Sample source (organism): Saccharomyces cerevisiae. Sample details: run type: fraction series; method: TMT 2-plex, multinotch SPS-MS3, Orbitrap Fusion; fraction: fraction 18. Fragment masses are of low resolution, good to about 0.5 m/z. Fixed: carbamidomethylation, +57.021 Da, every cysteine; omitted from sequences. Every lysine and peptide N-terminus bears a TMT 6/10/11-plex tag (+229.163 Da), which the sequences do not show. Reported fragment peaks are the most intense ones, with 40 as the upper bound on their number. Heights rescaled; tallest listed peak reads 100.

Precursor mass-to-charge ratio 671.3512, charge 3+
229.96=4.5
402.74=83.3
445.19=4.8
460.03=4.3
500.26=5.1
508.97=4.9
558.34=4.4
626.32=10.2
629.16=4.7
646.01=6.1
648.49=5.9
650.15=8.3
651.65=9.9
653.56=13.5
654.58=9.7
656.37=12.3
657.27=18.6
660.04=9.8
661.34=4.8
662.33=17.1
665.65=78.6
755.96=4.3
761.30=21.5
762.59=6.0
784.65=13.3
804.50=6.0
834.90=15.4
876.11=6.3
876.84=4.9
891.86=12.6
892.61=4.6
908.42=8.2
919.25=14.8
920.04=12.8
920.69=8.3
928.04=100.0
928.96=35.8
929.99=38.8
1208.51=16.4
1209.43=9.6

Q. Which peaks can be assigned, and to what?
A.
ion	m/z
y5	804.50
y5++	402.74
y9++	626.32
y11++ +CV	755.96
y12++ +G	784.65
y13++ +T	834.90
b2 +NT	445.19
b4 +GC	662.33
b5 +V	761.30
b6 +F	908.42
b9 +AND	1208.51
b12++ +ANK	876.11
b13++ +S	919.25
precursor-H2O+++	665.65
b9 isotope	1209.43

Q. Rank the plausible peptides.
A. NTGCVFANDANKSR
Match probability: 0.99
Also possible: none

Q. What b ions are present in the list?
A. b2, b4, b5, b6, b9, b12 and b13.

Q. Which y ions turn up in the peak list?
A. y5, y9, y11, y12 and y13.